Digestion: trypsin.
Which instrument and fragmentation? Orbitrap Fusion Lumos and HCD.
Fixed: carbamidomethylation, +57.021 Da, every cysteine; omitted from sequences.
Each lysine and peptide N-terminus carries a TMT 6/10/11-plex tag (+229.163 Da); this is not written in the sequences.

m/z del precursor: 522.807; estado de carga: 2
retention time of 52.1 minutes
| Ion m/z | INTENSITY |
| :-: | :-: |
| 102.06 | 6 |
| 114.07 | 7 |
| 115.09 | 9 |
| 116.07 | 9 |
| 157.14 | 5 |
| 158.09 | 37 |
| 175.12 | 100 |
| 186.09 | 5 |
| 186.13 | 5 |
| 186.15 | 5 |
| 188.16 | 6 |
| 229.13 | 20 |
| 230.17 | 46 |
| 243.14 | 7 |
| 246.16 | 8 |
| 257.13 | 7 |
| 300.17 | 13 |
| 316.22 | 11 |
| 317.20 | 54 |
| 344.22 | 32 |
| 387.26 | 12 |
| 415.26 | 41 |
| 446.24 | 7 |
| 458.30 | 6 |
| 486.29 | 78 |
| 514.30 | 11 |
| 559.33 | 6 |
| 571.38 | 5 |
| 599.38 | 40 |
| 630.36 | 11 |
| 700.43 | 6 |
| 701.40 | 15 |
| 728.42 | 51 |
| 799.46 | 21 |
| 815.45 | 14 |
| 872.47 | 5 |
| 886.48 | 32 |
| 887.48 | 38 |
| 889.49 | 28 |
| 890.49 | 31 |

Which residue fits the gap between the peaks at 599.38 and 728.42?
gap=129.04; residue=glutamate (E); residue mass=129.04

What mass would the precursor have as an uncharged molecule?
1043.599 Da, the result of (m/z minus 1.00728) times 2.

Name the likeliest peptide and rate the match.
NAAIEAAR [very strong, 99%]

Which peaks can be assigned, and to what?
175.12  y_1 +R
246.16  y_2 +A
317.20  y_3 +A
446.24  y_4 +E
559.33  y_5 +I
630.36  y_6 +A
701.40  y_7 +A
344.22  b_1 +N
415.26  b_2 +A
486.29  b_3 +A
599.38  b_4 +I
728.42  b_5 +E
799.46  b_6 +A
158.09  y_1-NH3
229.13  y_2-NH3
300.17  y_3-NH3
316.22  a_1
387.26  a_2
458.30  a_3
571.38  a_4
700.43  a_5
514.30  precursor-NH3++
243.14  int IE
102.06  imm E
230.17  tag ion